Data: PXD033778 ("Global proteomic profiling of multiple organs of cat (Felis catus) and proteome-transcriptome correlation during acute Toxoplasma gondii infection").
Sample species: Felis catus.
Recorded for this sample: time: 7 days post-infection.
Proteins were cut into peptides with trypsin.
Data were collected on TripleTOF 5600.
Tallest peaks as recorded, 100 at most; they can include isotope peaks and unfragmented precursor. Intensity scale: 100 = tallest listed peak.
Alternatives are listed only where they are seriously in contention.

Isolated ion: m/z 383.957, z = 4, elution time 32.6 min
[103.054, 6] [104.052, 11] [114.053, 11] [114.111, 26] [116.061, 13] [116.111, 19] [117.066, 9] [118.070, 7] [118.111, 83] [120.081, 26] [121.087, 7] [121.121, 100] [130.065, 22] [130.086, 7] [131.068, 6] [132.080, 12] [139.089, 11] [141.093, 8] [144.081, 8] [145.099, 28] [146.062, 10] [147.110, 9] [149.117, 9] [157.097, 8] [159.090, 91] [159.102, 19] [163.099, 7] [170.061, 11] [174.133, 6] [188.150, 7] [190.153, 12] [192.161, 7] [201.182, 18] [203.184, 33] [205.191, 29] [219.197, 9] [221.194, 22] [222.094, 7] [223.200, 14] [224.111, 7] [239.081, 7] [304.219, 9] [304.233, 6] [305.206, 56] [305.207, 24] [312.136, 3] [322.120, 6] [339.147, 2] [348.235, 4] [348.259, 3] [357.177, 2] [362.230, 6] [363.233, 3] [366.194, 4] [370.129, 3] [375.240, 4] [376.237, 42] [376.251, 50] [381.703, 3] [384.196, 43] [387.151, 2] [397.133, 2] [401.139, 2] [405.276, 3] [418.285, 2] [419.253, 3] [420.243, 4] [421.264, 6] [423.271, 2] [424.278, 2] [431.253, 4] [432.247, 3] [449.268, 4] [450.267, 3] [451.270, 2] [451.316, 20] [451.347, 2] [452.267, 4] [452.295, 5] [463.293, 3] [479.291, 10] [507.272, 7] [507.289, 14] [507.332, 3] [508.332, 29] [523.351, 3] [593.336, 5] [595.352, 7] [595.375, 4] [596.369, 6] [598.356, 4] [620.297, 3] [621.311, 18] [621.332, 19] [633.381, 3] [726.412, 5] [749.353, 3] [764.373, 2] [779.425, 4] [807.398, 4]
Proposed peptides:
* (itraq8)-AMNWMSGK(itraq8), almost certain, 99%
Mods: an iTRAQ 8-plex tag on the N-terminus and an iTRAQ 8-plex tag on K8
Calculated monoisotopic mass: 1531.8101 Da
Matched intensity: 39%
Bonds covered: 7 of 7
Protein match: ATP-dependent 6-phosphofructokinase (PFKM, A0ABI8AH60)
Position in protein: 762-769
Organism: Felis catus
Neutral mass: 1531.799 Da
Explained peaks: y_1 (451.316), y_2 (508.332), y_3 (595.375), y_4 (726.412), b_1 (376.251), b_2 (507.289), b_3 (621.332), b_4 (807.398), a_1 (348.259), a_2 (479.291), a_3 (593.336), immonium M (104.052), immonium W (159.090), reporter ion (114.111), reporter ion (116.111), reporter ion (118.111), reporter ion (121.121)